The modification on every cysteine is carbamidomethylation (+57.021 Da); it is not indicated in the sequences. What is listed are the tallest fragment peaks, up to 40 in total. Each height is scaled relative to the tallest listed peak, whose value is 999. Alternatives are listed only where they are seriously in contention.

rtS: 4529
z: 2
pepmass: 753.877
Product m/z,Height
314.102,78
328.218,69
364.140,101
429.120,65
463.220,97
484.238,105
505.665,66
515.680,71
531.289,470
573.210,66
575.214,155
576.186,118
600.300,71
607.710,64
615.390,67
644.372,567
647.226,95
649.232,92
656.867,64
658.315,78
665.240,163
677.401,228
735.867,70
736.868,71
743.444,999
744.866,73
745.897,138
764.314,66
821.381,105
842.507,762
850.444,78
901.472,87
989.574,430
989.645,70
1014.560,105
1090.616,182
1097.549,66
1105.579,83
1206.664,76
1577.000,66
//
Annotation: y4+ 531.289 | y5+ +L 644.372 | y6+ +V 743.444 | y7+ +V 842.507 | y8+ +F 989.574 | y9+ +T 1090.616 | b6+ 665.240 | b7+ +V 764.314 | b6-H2O+ 647.226 | prec-H2O++ 744.866 | int. DTFV 463.220
Putative IDs:
* ADDDTFVVLENLR (0.50)
* ADDDTFVVIENLR (0.50)
These differ only by I and L, which have the same mass.
Observed mass: 1505.739 Da

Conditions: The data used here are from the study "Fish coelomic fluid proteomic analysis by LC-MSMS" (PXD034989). Proteins were cut into peptides with trypsin. Note that the instrument was timsTOF Pro.